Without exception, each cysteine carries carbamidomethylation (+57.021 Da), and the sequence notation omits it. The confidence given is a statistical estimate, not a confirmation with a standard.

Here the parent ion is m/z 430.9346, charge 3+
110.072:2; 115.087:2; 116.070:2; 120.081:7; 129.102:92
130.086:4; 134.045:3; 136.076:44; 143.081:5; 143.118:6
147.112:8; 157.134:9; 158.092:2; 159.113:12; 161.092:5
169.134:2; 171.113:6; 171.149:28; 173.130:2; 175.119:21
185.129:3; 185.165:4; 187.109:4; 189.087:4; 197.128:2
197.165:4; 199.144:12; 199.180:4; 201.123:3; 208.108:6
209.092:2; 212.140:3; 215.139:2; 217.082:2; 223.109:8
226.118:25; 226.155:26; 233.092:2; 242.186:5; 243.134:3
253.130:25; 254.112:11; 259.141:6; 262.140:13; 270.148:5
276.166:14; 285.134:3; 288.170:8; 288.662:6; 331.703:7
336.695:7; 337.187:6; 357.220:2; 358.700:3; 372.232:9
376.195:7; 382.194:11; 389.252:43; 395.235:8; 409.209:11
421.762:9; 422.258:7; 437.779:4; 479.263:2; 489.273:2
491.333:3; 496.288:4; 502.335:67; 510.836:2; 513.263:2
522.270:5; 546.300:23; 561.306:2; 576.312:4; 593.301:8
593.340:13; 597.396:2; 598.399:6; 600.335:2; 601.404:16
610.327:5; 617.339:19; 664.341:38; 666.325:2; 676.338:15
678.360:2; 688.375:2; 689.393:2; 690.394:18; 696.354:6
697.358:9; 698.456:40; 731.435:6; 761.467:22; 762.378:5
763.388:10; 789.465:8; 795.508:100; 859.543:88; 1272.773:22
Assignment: (+27.99)-NKPKPPVIITR
How sure: fairly confident, 85%
Next best: none
PTMs: formylation on the N-terminus
Molecular formula: C59H103N17O15
Monoisotopic mass: 1289.7820 Da
Bonds covered: 8 of 10
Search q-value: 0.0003
Neutral mass: 1289.782 Da
Residues the ladder does not order: N1-K2, P3-K4
Matched peaks: 136.076 is b2++, 158.092 is y1-NH3, 169.134 is internal PV-CO, 175.119 is y1, 197.128 is internal PV, 215.139 is internal IT, 226.155 is internal KP, 253.130 is b2-H2O, 254.112 is b2-NH3, 259.141 is y2-NH3, 276.166 is y2, 288.170 is b5-H2O++, 288.662 is b5-NH3++, 336.695 is b6-H2O++, 337.187 is b6-NH3++, 389.252 is y3, 395.235 is b7++, 479.263 is b4-NH3, 496.288 is b4, 502.335 is y4, 510.836 is y9++, 576.312 is b5-NH3, 593.340 is b5, 601.404 is y5, 690.394 is b6, 698.456 is y6, 761.467 is a7, 789.465 is b7, 795.508 is y7

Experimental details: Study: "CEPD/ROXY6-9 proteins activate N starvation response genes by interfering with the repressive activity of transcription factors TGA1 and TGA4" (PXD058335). The sample was taken from Arabidopsis thaliana. Experimental condition: strain: Col-0; material: root; treatment: biotin 150 µM, 1 h; extract: streptavidin pull-down of biotinylated proteins. Peptides were generated by digestion with trypsin. MS used: Q Exactive HF. Fragments with a clear isotope pattern were recalculated as singly charged ions.